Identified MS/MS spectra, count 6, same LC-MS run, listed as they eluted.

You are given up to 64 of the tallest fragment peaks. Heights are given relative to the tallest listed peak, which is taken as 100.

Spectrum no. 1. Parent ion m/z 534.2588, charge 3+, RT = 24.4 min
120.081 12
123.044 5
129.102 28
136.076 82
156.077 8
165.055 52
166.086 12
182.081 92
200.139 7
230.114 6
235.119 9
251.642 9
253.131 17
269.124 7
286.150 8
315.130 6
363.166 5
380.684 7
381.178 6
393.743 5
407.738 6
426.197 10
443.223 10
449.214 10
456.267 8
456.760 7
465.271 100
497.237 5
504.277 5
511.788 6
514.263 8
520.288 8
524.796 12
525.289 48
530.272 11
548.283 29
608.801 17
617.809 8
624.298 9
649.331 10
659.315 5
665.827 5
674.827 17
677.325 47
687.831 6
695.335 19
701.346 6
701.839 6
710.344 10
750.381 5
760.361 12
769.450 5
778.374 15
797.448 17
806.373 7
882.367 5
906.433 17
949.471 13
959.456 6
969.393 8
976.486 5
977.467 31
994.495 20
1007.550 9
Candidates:
#1 ERYVETQAKENAY (0.99)
Mods: none; Share of listed intensity explained: 55%; Bonds covered: 10 of 12; Organism: Homo sapiens
Matched peaks:
y1	182.081
y5	624.298
y6	695.335
b2	286.150
b3	449.214
b4	548.283
b5	677.325
b6	778.374
b7	906.433
b8	977.467
b10 2+	617.809
b11 2+	674.827
b12 2+	710.344
y7-NH3	806.373
b2-NH3	269.124
b4-H2O	530.272
b5-H2O	659.315
b6-H2O	760.361
b6-H2O 2+	380.684
b6-NH3 2+	381.178
b8-H2O	959.456
b10-H2O 2+	608.801
b11-H2O 2+	665.827
b12-H2O 2+	701.346
b12-NH3 2+	701.839
a4	520.288
a5	649.331
a6	750.381
a8	949.471
internal AK	200.139
internal TQ	230.114
internal ENA	315.130
internal AKEN	443.223
imm(Y)	136.076

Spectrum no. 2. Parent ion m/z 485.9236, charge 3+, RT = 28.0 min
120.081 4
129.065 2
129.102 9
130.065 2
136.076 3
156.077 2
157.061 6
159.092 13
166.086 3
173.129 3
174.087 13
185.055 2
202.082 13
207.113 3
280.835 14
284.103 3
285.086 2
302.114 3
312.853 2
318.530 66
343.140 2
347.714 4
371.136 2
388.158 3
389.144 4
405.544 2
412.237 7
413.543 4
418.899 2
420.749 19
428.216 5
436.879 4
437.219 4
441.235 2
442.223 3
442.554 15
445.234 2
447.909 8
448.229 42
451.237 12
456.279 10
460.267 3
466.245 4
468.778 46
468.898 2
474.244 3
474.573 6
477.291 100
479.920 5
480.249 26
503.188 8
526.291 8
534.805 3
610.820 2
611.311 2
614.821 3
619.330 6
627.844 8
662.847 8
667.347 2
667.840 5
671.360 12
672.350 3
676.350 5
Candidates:
#1 NSWDPRRQRQL (0.99)
Mods: none; Share of listed intensity explained: 48%; Bonds covered: 4 of 10; Organism: Homo sapiens
Matched peaks:
y7 2+	477.291
y8 2+	534.805
y9 2+	627.844
y9 3+	418.899
y10 2+	671.360
y10 3+	447.909
b2	202.082
b3	388.158
b4	503.188
y7-NH3 2+	468.778
y8-NH3 2+	526.291
y9-NH3 2+	619.330
b2-NH3	185.055
b3-NH3	371.136
a2	174.087
precursor-H2O 3+	479.920
precursor-NH3 3+	480.249
internal WD	302.114
internal SWD	389.144
imm(W)	159.092

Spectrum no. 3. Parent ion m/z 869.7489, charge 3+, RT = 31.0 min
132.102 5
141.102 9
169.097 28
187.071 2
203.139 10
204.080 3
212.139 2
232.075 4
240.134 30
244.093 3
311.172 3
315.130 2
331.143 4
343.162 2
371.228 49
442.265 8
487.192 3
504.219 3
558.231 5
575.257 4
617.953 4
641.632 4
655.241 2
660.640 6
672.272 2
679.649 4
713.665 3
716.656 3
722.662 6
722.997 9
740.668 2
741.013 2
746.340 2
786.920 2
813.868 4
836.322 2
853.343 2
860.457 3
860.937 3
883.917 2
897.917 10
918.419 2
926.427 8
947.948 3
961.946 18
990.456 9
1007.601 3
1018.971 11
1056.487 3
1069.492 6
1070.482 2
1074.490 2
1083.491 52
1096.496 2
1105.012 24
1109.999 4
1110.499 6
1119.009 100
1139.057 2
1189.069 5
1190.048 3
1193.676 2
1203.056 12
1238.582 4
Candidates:
#1 C[Carbamidomethyl]AVSGPRQAEGGERGGGPAGAGGEAPAAL (0.90)
Mods: carbamidomethylation on C1; Share of listed intensity explained: 75%; Bonds covered: 13 of 28; Organism: Homo sapiens
Matched peaks:
y1	132.102
y2	203.139
y4	371.228
y5	442.265
y26 2+	1139.057
b2	232.075
b3	331.143
b10	1056.487
b17 2+	813.868
b19 2+	897.917
b20 2+	926.427
b21 2+	961.946
b22 2+	990.456
b23 2+	1018.971
b24 2+	1083.491
b25 2+	1119.009
b27 2+	1203.056
b28 2+	1238.582
b24-H2O 2+	1074.490
b25-H2O 2+	1109.999
b25-NH3 2+	1110.499
a2	204.080
internal PA-CO	141.102
internal PA	169.097
internal EG	187.071
internal APA	240.134
internal EGG	244.093
internal APAA	311.172
internal AEGG	315.130

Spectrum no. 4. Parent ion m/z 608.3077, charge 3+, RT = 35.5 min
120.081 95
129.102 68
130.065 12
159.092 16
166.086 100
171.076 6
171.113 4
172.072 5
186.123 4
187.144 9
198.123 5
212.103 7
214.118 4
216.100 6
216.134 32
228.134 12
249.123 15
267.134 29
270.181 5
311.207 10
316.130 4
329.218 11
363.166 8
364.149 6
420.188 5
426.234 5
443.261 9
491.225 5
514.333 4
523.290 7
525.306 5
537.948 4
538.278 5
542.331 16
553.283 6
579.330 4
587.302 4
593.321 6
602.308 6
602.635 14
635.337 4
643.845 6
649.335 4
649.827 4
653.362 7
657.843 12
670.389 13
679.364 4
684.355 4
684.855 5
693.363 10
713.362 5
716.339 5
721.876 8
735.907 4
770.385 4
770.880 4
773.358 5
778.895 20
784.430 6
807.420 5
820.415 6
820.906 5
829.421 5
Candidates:
#1 SKLNVQKSNWEAGNTF (0.98)
Mods: none; Share of listed intensity explained: 74%; Bonds covered: 11 of 15
Matched peaks:
y1	166.086
y2	267.134
b2	216.134
b3	329.218
b4	443.261
b5	542.331
b6	670.389
b10 2+	593.321
b11 2+	657.843
b12 2+	693.363
b13 2+	721.876
b14 2+	778.895
b15 2+	829.421
y2-H2O	249.123
y3-H2O	363.166
y3-NH3	364.149
y4-H2O	420.188
y5-H2O	491.225
b2-H2O	198.123
b3-H2O	311.207
b4-NH3	426.234
b5-NH3	525.306
b6-NH3	653.362
b11-NH3 2+	649.335
b12-H2O 2+	684.355
b12-NH3 2+	684.855
b13-NH3 2+	713.362
b14-NH3 2+	770.385
b15-H2O 2+	820.415
b15-NH3 2+	820.906
a5	514.333
precursor-H2O 3+	602.308
precursor-NH3 3+	602.635
internal GN	172.072
internal NV-CO	186.123
internal NV	214.118
internal LN	228.134
internal WE	316.130
imm(F)	120.081
imm(W)	159.092
b14-NH3 2+ isotope	770.880

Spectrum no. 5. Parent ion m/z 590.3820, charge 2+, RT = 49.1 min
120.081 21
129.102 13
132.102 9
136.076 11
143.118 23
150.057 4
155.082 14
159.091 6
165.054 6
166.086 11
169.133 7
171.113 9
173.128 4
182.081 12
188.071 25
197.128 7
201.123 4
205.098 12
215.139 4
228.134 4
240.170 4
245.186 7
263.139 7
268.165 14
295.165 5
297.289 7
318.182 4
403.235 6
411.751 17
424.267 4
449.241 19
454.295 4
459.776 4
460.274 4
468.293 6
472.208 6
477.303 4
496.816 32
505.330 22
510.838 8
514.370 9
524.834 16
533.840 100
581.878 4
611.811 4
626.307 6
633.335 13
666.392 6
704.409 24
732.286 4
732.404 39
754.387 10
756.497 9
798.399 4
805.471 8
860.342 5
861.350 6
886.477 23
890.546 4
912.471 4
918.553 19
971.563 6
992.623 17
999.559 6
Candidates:
#1 GIPRLERILL (0.99)
Mods: none; Share of listed intensity explained: 33%; Bonds covered: 7 of 9; Organism: Homo sapiens
Matched peaks:
y1	132.102
y2	245.186
y4	514.370
y6	756.497
y8 2+	505.330
b2	171.113
b3	268.165
b4	424.267
b6	666.392
b7 2+	411.751
b8 2+	468.293
b9 2+	524.834
y8-NH3	992.623
y8-NH3 2+	496.816
b7-NH3	805.471
b7-NH3 2+	403.235
b8-NH3	918.553
b8-NH3 2+	459.776
a2	143.118
a3	240.170
b8-NH3 2+ isotope	460.274

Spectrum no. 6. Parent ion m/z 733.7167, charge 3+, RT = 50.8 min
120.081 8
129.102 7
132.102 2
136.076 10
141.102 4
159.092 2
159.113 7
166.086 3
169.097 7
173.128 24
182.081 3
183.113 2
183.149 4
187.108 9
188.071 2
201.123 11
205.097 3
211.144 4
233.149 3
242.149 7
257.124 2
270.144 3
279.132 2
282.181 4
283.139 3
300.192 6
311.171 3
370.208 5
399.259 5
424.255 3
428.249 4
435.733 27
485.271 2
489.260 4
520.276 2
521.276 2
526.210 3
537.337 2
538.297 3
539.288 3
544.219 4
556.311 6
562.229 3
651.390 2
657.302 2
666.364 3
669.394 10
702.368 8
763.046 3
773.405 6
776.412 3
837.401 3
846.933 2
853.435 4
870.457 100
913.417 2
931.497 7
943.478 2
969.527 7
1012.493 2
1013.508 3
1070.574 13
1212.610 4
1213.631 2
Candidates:
#1 SVLQQIGGC[Carbamidomethyl]SVTVPANVQRW (0.99)
Mods: carbamidomethylation on C9; Share of listed intensity explained: 72%; Bonds covered: 12 of 19; Organism: Homo sapiens
Matched peaks:
y1	205.097
y3	489.260
y5	702.368
y6	773.405
y7	870.457
y7 2+	435.733
y8	969.527
y8 2+	485.271
y9	1070.574
b2	187.108
b3	300.192
b4	428.249
b5	556.311
b6	669.394
y7-NH3	853.435
b2-H2O	169.097
b3-H2O	282.181
b5-H2O	538.297
b5-NH3	539.288
b10-H2O	1012.493
b12-H2O	1212.610
a2	159.113
internal VT-CO	173.128
internal VT-H2O	183.113
internal VT	201.123
internal LQ	242.149
internal QQ	257.124
internal PAN	283.139
internal LQQ	370.208
internal PANVQR	666.364
imm(W)	159.092

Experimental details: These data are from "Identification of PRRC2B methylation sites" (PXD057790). Sample source (organism): Homo sapiens. Digest: chymotrypsin. The spectra come from Q Exactive, and fragmentation was by HCD.